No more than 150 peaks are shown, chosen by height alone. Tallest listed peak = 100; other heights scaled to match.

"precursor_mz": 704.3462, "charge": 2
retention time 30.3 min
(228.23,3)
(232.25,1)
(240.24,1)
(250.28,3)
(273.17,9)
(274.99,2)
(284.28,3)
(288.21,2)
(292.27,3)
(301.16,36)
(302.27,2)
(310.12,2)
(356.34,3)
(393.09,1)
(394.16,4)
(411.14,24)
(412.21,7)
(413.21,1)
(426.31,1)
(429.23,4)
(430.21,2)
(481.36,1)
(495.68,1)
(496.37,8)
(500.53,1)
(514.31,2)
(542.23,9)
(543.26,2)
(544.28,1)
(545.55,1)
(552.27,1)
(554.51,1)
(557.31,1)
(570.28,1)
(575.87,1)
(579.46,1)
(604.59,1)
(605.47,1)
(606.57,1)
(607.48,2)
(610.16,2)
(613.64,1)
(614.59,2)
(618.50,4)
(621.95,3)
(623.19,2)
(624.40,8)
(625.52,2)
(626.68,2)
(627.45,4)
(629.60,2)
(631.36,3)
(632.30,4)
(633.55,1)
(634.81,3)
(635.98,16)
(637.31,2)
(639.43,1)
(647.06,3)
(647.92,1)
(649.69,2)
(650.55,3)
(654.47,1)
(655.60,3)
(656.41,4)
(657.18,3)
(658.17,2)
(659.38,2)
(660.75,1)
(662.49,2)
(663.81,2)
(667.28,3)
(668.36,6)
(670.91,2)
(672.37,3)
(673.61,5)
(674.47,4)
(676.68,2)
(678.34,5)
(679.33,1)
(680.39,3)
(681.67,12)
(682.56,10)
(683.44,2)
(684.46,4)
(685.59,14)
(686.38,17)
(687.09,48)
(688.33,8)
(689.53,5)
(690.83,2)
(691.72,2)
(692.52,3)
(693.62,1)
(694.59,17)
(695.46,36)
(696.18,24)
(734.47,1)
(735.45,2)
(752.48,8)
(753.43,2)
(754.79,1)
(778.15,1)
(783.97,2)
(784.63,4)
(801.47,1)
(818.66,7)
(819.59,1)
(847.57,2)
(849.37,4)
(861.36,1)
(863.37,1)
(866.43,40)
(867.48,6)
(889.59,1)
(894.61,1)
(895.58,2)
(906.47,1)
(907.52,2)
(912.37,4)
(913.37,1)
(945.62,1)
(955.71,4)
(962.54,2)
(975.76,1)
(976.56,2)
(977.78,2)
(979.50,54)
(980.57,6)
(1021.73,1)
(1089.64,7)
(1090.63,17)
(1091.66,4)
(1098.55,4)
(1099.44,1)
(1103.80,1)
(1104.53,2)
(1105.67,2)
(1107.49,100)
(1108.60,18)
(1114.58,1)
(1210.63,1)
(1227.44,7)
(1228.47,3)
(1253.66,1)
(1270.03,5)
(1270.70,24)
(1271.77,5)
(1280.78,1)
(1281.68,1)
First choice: HYQINQQWER[+6.0201]
Reliability: 0.99
Could also be: none found
Molecular formula: C56[13C]6H88N20O18; Intensity explained: 59%; Bonds covered: 9 of 9; Organism: Mus musculus; Measured neutral mass: 1406.678 Da; Stretches of unproven order: none
Labelled peaks: 273.17: a2; 292.27: y2-H2O; 301.16: b2; 411.14: b3-H2O; 429.23: b3; 430.21: b3 iso1; 496.37: y3; 514.31: a4; 542.23: b4; 543.26: b4 iso1; 624.40: y4; 625.52: y4 iso1; 635.98: y9^2+; 656.41: b5; 695.46: prec-H2O^2+; 696.18: prec-NH3^2+; 735.45: y5-NH3; 752.48: y5; 753.43: y5 iso1; 849.37: y6-NH3; 866.43: y6; 867.48: y6 iso1; 912.37: b7; 913.37: b7 iso1; 979.50: y7; 980.57: y7 iso1; 1089.64: y8-H2O; 1090.63: y8-NH3; 1091.66: y8-NH3 iso1; 1098.55: b8; 1099.44: b8 iso1; 1107.49: y8; 1108.60: y8 iso1; 1227.44: b9; 1228.47: b9 iso1; 1270.70: y9; 1271.77: y9 iso1

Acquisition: The biological material was derived from Mus musculus. Enzyme used for proteolysis: trypsin. The instrument was LTQ Orbitrap. The fragment scans are low resolution (about ±0.5 m/z).